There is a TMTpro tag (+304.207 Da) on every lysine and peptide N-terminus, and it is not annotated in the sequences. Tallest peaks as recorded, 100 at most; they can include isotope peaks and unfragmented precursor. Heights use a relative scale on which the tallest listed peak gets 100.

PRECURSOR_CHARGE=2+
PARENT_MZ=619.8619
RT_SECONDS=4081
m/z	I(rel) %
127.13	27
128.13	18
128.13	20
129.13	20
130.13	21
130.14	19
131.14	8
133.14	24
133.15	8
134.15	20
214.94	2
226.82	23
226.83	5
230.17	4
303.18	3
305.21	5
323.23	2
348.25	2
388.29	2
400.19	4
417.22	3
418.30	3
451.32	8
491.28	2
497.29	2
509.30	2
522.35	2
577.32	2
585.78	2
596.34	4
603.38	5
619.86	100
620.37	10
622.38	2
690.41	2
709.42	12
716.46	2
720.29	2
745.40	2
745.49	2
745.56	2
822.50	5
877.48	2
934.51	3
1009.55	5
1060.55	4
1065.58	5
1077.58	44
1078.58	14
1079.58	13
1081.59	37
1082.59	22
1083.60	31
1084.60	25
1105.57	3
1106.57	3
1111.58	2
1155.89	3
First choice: GFSLLNGAR, 0.90
Mods: only the fixed ones
Molecular formula: C49[13C]7H92N14[15N]2O15
Calculated monoisotopic mass: 1237.7104 Da
Error: -0.9 ppm
Bonds covered: 6 of 8
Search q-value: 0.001
Order not shown by the fragments: G7-R9
Annotated peaks:
- parent++, 619.86
- tag reporter, 127.13
- tag reporter, 133.14
- tag reporter, 130.13
- tag reporter, 128.13
- tag reporter, 129.13
- tag reporter, 134.15
- tag reporter, 130.14
- tag reporter, 128.13
- b4+, 709.42
- parent++ isotope, 620.37
- tag reporter, 133.15
- tag reporter, 131.14
- intact tag, 305.21
- b5+, 822.50
- b3+, 596.34
- y4-NH3+, 400.19
- y3+, 303.18
- y4+, 417.22
- y8+, 877.48
- b2+, 509.30

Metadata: Origin (species): Bdellovibrio bacteriovorus HD100. Peptides were generated by digestion with trypsin. The measurements were made on Orbitrap Fusion Lumos.